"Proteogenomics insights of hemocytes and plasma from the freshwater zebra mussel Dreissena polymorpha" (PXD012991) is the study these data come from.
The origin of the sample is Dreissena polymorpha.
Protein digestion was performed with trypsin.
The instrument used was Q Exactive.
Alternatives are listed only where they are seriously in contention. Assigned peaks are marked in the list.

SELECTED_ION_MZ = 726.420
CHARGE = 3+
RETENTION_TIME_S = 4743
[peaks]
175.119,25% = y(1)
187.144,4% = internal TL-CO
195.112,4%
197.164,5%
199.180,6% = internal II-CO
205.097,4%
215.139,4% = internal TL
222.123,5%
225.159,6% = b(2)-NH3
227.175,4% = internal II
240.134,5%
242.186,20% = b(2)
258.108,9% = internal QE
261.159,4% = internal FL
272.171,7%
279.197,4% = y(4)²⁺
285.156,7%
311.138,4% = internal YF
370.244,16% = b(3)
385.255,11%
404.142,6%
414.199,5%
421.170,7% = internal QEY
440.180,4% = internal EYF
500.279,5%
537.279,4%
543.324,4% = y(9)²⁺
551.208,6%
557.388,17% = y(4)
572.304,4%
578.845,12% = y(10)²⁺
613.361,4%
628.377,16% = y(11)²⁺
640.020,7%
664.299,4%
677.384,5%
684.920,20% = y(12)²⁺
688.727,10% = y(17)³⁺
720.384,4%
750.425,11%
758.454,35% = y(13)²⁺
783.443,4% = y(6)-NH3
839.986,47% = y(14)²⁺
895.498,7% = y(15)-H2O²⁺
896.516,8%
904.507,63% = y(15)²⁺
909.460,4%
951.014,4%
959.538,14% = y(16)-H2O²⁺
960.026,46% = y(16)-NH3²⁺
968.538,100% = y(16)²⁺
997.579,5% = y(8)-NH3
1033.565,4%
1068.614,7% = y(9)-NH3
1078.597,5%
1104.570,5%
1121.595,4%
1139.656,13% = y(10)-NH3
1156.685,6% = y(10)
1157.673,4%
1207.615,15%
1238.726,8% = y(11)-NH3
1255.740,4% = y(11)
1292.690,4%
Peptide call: LKQEYFLVAATLQDIIRR
Probability: 0.99
Chemical formula: C100H165N27O27; Calculated mass: 2176.2368 Da; Intensity explained: 76%; Cleavages seen: 11 of 17; Residues whose order the peaks leave open: A10-D14, I15-R17